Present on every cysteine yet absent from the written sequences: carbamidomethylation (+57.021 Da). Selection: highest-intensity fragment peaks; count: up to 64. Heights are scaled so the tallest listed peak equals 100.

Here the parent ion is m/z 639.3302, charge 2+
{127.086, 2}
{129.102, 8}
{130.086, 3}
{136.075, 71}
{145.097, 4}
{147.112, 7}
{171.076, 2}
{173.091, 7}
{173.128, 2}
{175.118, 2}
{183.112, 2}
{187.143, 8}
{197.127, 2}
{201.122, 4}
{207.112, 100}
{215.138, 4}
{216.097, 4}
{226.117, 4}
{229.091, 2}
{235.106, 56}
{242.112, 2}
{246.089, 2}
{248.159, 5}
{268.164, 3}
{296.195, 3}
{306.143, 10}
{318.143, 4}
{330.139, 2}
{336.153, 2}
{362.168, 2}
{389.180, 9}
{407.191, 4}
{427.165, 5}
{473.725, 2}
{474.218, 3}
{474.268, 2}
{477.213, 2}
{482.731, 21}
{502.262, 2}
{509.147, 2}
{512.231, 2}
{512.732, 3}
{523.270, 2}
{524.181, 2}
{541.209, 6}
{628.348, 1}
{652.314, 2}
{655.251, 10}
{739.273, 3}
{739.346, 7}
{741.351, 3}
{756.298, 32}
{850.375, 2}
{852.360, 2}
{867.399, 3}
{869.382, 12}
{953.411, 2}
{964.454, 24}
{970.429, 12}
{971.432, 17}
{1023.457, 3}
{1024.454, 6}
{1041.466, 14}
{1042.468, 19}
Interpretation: LSIPQSETSSTK
Confidence: very strong, 99%
PTMs: none
Calculated mass: 1276.6511 Da
Error: -4.1 ppm
Share of listed intensity explained: 18%
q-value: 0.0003
Protein: AMP deaminase 1 (Ampd1, Q3V1D3)
Measured neutral mass: 1276.646 Da
Specificity: one end was not made by the enzyme
Explained peaks:
m/z 147.112: y1
m/z 248.159: y2
m/z 523.270: y5
m/z 652.314: y6
m/z 739.346: y7
m/z 867.399: y8
m/z 964.454: y9
m/z 482.731: y9^2+
m/z 201.122: b2
m/z 129.102: y1-H2O
m/z 130.086: y1-NH3
m/z 318.143: y6-NH3^2+
m/z 850.375: y8-NH3
m/z 473.725: y9-H2O^2+
m/z 474.218: y9-NH3^2+
m/z 183.112: b2-H2O
m/z 296.195: b3-H2O
m/z 173.128: a2

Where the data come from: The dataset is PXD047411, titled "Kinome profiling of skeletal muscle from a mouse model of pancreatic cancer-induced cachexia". Species: Mus musculus. The sample: strain: C57BL/6J; material: quadriceps muscle; extract: multiplexed kinase inhibitor bead enrichment. Proteolytic enzyme: trypsin. The measurements used Q Exactive HF as the mass spectrometer and HCD for fragmentation.